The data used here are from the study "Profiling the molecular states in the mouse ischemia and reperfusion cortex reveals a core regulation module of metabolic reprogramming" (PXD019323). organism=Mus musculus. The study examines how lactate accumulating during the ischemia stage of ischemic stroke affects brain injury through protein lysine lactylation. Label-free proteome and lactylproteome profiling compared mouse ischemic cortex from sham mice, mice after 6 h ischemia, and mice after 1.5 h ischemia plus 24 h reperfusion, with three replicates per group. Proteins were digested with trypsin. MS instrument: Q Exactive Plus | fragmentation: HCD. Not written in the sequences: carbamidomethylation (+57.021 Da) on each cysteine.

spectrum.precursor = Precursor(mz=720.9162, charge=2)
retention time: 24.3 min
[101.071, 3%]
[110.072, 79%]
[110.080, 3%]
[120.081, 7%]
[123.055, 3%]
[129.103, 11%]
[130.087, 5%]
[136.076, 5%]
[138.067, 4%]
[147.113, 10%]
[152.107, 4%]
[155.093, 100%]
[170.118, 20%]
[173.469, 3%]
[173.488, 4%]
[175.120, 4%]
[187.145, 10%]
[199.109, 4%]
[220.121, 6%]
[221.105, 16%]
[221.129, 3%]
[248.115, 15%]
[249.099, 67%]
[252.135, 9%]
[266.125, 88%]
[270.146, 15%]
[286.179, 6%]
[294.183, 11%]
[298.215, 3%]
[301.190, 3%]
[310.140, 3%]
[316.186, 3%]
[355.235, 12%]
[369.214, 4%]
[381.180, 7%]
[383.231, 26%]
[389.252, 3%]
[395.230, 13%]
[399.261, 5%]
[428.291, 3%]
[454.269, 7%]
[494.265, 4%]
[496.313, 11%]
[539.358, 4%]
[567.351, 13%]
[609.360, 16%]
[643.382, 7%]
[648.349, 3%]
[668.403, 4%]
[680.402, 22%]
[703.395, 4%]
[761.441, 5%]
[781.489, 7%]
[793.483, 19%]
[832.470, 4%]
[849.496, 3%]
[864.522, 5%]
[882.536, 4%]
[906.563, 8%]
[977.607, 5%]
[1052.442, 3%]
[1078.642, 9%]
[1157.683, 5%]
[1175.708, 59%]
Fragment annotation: 101.07 -> imm Q; 110.07 -> imm H; 120.08 -> imm F; 129.10 -> y1-H2O; 130.09 -> y1-NH3; 147.11 -> y1; 199.11 -> int PT; 248.12 -> b2-H2O; 249.10 -> b2-NH3; 252.14 -> int PTA-H2O; 266.13 -> b2; 270.15 -> int PTA; 286.18 -> int AK[hydroxyisobutyryl]; 294.18 -> y2; 298.22 -> int AII; 316.19 -> int K[hydroxyisobutyryl]T; 383.23 -> int PTAI; 395.23 -> y3; 399.26 -> int IAK[hydroxyisobutyryl]; 496.31 -> int PTAII; 567.35 -> int PTAIIA; 609.36 -> y4; 643.38 -> y11-H2O++; 648.35 -> b6; 680.40 -> y5; 793.48 -> y6; 832.47 -> b8; 906.56 -> y7; 977.61 -> y8; 1175.71 -> y10
Call: HQPTAIIAK[hydroxyisobutyryl]TFK
Conf.: probable, 90%
Modifications: hydroxyisobutyrylation on K9
Chemical formula: C67H109N17O18
Matched intensity: 66%
Protein match: Transketolase (Tkt, P40142)
Residues: 233-244
Measured neutral mass: 1439.818 Da
Residues whose order the peaks leave open: H1-Q2, P3-T4